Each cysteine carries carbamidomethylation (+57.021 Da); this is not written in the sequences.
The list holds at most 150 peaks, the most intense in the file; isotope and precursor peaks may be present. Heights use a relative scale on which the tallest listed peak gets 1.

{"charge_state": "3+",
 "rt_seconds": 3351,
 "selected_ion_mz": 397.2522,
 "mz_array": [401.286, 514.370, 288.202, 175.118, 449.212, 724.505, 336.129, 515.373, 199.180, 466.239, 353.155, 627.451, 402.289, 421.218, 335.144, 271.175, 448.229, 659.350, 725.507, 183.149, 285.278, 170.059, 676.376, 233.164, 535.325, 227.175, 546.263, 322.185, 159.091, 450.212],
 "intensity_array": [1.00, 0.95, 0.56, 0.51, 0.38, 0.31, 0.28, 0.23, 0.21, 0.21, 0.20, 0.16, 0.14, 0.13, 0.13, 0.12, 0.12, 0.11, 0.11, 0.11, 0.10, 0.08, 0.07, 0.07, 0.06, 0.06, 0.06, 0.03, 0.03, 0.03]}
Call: QSHLPLLIIR
Confidence: 99%
PTMs: none
Formula: C55H96N16O13
Precursor mass error: +0.4 ppm
Precursor neutral mass: 1188.735 Da
Peak identities: y1 at 175.118; internal LL-CO at 199.180; internal LL at 227.175; y2-NH3 at 271.175; y2 at 288.202; b3-H2O at 335.144; b3-NH3 at 336.129; b3 at 353.155; y3 at 401.286; y3 13C at 402.289; b4-H2O at 448.229; b4-NH3 at 449.212; b4-NH3 13C at 450.212; b4 at 466.239; y4 at 514.370; y4 13C at 515.373; b5-NH3 at 546.263; y5 at 627.451; b6-NH3 at 659.350; b6 at 676.376; y6 at 724.505; y6 13C at 725.507

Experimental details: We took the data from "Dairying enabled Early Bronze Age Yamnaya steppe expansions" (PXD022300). Protein digestion was performed with trypsin. Measured on Q Exactive HF.